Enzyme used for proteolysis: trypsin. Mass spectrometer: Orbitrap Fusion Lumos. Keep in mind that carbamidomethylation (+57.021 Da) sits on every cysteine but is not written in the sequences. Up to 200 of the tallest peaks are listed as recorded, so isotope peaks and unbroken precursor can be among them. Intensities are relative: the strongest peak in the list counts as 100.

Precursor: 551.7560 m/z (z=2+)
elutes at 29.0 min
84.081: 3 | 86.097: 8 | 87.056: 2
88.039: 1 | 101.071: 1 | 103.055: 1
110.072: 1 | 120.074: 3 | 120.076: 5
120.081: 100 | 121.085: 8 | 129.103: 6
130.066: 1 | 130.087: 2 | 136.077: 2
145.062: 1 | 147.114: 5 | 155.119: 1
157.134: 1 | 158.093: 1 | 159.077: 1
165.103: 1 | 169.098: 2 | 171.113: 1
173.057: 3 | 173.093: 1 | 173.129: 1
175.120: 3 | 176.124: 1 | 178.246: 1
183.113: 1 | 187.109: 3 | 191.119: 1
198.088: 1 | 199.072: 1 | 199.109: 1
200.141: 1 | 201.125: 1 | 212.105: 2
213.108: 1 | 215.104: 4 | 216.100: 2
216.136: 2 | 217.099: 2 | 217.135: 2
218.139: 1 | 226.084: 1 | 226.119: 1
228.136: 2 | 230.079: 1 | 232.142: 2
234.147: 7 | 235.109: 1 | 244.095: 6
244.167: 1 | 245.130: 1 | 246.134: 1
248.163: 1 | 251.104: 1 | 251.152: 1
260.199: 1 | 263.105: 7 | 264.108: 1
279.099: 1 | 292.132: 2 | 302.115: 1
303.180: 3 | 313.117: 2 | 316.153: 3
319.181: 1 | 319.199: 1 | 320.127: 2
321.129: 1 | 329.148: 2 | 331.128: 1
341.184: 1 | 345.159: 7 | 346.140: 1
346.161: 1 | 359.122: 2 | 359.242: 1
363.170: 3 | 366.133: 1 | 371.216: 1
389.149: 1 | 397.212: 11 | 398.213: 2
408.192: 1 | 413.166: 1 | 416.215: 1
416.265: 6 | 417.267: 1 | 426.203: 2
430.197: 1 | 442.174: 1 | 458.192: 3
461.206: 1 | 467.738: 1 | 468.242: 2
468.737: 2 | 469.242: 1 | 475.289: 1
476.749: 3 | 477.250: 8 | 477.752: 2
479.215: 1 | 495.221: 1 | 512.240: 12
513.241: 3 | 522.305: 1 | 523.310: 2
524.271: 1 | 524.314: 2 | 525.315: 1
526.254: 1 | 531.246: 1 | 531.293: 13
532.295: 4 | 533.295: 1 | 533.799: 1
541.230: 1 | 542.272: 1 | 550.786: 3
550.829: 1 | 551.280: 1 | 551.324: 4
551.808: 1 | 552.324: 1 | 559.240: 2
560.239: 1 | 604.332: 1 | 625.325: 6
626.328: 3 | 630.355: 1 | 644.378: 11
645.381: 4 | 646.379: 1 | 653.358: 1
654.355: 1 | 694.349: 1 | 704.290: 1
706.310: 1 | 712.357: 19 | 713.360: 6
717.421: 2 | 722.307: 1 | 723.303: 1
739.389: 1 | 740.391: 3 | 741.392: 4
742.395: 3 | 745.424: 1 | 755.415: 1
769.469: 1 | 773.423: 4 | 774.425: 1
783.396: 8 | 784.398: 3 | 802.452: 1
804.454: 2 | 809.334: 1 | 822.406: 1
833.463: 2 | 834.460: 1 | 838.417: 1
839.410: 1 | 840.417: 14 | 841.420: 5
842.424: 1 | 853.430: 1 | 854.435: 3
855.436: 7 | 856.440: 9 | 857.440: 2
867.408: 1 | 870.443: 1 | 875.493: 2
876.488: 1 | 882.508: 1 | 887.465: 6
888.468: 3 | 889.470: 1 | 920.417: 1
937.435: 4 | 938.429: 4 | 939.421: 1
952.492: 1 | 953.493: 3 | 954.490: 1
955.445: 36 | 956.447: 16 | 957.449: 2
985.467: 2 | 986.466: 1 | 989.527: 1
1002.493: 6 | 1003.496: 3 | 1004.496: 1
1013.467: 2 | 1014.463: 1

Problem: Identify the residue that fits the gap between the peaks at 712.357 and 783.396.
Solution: A difference of 71.039 is observed; it matches alanine (A), residue mass 71.037.

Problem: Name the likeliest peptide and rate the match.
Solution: FN(deam)GASIDYSK - 0.99

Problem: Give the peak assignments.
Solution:
m/z 84.08: immonium K-NH3
m/z 86.10: immonium L/I
m/z 88.04: immonium D
m/z 120.08: immonium F
m/z 121.09: immonium F 13C
m/z 129.10: y1-H2O
m/z 130.09: y1-NH3
m/z 136.08: immonium Y
m/z 145.06: int N(deam)G-CO
m/z 147.11: y1
m/z 159.08: int AS
m/z 173.06: int N(deam)G
m/z 173.13: int SI-CO
m/z 183.11: int SI-H2O
m/z 198.09: int GAS-H2O
m/z 201.13: int SI
m/z 216.10: int GAS
m/z 216.14: y2-H2O
m/z 234.15: y2
m/z 235.11: a2
m/z 244.10: int N(deam)GA
m/z 251.10: int YS
m/z 263.11: b2
m/z 264.11: b2 13C
m/z 279.10: int DY
m/z 292.13: a3
m/z 302.12: b3-H2O
m/z 316.15: int SID
m/z 320.13: b3
m/z 321.13: b3 13C
m/z 331.13: int N(deam)GAS
m/z 366.13: int DYS
m/z 397.21: y3
m/z 398.21: y3 13C
m/z 479.22: int SIDY
m/z 512.24: y4
m/z 513.24: y4 13C
m/z 625.33: y5
m/z 626.33: y5 13C
m/z 694.35: y6-H2O
m/z 706.31: b7
m/z 712.36: y6
m/z 713.36: y6 13C
m/z 783.40: y7
m/z 784.40: y7 13C
m/z 822.41: y8-H2O
m/z 840.42: y8
m/z 841.42: y8 13C
m/z 842.42: y8 13C2
m/z 937.44: y9-H2O
m/z 955.45: y9
m/z 956.45: y9 13C
m/z 957.45: y9 13C2

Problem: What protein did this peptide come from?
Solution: Lipopolysaccharide-assembly (CLI71_06475, A0A1P8JKF9), residues 32 to 41 (other genes whose proteins hold it: 2).

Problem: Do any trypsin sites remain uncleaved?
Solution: No, none.